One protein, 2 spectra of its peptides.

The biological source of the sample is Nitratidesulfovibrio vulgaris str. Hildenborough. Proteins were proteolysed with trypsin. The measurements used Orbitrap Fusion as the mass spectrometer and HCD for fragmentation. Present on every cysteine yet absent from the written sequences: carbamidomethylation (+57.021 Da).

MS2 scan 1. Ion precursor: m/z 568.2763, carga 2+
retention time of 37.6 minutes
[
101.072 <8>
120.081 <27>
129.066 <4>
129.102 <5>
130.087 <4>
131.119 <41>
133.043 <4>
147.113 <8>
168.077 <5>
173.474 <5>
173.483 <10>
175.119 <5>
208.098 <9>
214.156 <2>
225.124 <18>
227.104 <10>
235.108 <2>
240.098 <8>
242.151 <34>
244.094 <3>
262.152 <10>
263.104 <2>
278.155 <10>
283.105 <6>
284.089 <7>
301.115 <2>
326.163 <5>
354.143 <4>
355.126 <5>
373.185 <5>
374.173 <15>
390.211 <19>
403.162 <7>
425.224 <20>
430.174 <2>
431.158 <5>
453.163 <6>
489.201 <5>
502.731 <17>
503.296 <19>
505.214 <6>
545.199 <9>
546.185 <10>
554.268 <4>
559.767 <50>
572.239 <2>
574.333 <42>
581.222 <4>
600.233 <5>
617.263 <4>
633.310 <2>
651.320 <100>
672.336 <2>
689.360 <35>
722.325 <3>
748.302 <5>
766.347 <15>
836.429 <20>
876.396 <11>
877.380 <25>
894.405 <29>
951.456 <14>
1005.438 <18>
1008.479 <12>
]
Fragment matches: Imm-Q 101.072 | Imm-F 120.081 | y(1)-H2O 129.102 | y(1)-NH3 130.087 | y(1) 147.113 | a(2) 214.156 | b(2)-NH3 225.124 | int PE 227.104 | b(2) 242.151 | int QD 244.094 | y(2) 278.155 | y(5)²⁺ 326.163 | int PEF 374.173 | y(3) 425.224 | int DPEF 489.201 | y(8)-H2O²⁺ 502.731 | int PEFM 505.214 | y(4) 554.268 | prec-NH3²⁺ 559.767 | y(5)-H2O 633.310 | y(5) 651.320 | y(6) 766.347 | y(7)-H2O 876.396 | y(7)-NH3 877.380 | y(7) 894.405 | y(8)-NH3 1005.438
Peptide: LQQDPEFMK (very strong)
Likely also present: QGDFDALQSR (2+, m/z 568.77): y(1) 175.119 | y(2) 262.152 | b(3) 301.115 | y(3) 390.211 | y(4) 503.296 | y(5) 574.333 | y(6) 689.360 | y(7) 836.429 | y(8) 951.456 | y(9) 1008.479

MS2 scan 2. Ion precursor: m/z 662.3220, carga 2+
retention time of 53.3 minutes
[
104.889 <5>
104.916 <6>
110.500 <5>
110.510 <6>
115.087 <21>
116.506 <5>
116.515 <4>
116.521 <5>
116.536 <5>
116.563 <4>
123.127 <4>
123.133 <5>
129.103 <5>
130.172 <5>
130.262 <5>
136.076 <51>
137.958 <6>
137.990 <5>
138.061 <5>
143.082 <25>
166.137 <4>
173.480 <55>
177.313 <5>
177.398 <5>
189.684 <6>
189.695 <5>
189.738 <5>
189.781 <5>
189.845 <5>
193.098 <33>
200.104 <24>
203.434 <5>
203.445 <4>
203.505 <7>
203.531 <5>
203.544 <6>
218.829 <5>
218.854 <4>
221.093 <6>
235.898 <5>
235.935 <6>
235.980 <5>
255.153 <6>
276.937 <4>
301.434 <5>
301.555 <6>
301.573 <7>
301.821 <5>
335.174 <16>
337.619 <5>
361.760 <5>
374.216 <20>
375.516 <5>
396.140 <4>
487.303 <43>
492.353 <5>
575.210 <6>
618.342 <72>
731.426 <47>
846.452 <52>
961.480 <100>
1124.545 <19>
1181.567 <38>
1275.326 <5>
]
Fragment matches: a(2) 115.087 | Imm-Y 136.076 | b(2) 143.082 | int GY-CO 193.098 | b(3) 200.104 | int GY 221.093 | y(3) 374.216 | y(4) 487.303 | b(6)-H2O 575.210 | y(5) 618.342 | y(6) 731.426 | y(7) 846.452 | y(8) 961.480 | y(9) 1124.545 | y(10) 1181.567
Peptide: AAGYDDLMIQAR (very strong)

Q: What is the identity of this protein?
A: Cytochrome c nitrite reductase subunit NrfA (nrfA, Q72EF3).

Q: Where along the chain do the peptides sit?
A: AAGYDDLMIQAR (401-412), LQQDPEFMK (487-495).

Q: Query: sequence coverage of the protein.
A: 4% coverage, from 21 of 524 residues.